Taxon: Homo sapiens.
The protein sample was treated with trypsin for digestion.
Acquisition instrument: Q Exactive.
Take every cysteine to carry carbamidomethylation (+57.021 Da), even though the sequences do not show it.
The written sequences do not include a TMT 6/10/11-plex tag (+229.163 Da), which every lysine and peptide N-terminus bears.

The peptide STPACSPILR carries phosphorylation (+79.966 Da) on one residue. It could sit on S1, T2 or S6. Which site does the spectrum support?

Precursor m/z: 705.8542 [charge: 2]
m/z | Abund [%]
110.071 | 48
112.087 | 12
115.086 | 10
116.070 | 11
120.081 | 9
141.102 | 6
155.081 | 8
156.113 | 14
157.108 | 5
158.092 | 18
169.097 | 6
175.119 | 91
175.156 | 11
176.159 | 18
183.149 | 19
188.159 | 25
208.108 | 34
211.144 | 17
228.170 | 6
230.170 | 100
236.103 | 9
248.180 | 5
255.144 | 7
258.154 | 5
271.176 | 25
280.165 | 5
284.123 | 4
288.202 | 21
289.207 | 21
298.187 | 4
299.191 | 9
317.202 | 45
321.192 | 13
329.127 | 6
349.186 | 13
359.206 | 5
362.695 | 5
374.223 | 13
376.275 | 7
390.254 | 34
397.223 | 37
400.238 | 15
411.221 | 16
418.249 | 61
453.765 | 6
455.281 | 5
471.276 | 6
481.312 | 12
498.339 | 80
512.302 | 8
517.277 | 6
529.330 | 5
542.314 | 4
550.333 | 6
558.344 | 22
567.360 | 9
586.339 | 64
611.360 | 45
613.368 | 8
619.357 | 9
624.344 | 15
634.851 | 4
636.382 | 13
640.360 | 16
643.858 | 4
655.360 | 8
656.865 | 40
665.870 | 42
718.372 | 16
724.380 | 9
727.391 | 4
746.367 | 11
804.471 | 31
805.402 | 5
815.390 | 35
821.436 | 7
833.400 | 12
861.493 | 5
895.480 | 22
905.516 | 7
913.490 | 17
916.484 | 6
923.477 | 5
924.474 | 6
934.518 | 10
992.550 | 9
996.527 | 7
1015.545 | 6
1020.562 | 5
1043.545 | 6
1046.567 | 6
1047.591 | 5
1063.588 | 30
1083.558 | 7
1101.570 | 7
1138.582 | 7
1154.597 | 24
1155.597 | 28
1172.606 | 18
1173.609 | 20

For b2 at 418.249, b4 at 586.339 and b5 at 746.367, S6 gives a match and placement on T2 gives none. Checked against b1 at 317.202, b2 at 418.249 and b4 at 586.339: S6 fits, no fit for S1. The site turns out to be S6: STPACS[Phospho]PILR.

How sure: 0.99
Marked peaks:
112.087	imm R-NH3
157.108	y1-H2O
158.092	y1-NH3
175.119	y1
230.170	tag ion
271.176	y2-NH3
288.202	y2
289.207	a1
317.202	b1
329.127	int. PAC
390.254	a2
400.238	b2-H2O
418.249	b2
481.312	y4-NH3
498.339	y4
558.344	a4
567.360	y5-H3PO4
586.339	b4
656.865	p-H3PO4²⁺
718.372	a5
727.391	y6-H3PO4
746.367	b5
815.390	b6-H3PO4
895.480	y8-H3PO4
996.527	y9-H3PO4